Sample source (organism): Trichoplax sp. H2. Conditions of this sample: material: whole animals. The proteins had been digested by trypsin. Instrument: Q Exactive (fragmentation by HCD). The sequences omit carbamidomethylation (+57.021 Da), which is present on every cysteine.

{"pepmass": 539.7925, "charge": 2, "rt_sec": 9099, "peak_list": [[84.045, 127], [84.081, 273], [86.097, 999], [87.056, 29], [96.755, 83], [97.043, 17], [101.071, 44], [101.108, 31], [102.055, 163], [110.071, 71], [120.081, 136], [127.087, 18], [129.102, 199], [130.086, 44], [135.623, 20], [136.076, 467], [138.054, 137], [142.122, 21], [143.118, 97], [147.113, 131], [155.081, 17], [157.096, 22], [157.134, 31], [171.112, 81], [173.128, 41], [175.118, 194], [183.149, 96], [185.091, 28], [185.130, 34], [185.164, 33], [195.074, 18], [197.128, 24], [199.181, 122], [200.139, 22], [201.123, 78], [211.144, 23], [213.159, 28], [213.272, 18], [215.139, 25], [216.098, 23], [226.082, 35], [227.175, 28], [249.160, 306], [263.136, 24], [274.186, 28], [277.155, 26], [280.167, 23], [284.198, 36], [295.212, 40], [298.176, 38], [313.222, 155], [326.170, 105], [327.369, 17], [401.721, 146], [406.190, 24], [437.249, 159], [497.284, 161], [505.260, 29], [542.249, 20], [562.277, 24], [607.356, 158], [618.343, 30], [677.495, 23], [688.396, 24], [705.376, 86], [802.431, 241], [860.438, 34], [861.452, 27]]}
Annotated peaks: y1 +K 147.113 | y4 +SGD 406.190 | y5 +V 505.260 | y6 +L 618.343 | y7 +S 705.376 | y8 +P 802.431 | y8^2 401.721 | b2 +YL 277.155 | y1-H2O 129.102 | y1-NH3 130.086 | a2 249.160 | internal PS-CO 157.096 | internal SL-CO 173.128 | internal LP-CO 183.149 | internal PS 185.091 | internal LV-CO 185.164 | internal SL 201.123 | internal LP 211.144 | internal LV 213.159 | internal LPS-H2O 280.167 | internal LPS 298.176 | immonium K-NH3 84.081 | immonium L/I 86.097 | immonium K 101.108 | immonium Y 136.076
Rank 1: YLPSLVSGDK
Certainty: 0.99
Could also be: none close
Modified residues: none
Molecular formula: C49H79N11O16
Theoretical neutral mass: 1077.5706 Da
Precursor mass error: -0.2 ppm
Explained intensity: 56%
Cleavages seen: 6 of 9
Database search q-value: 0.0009
Measured neutral mass: 1077.570 Da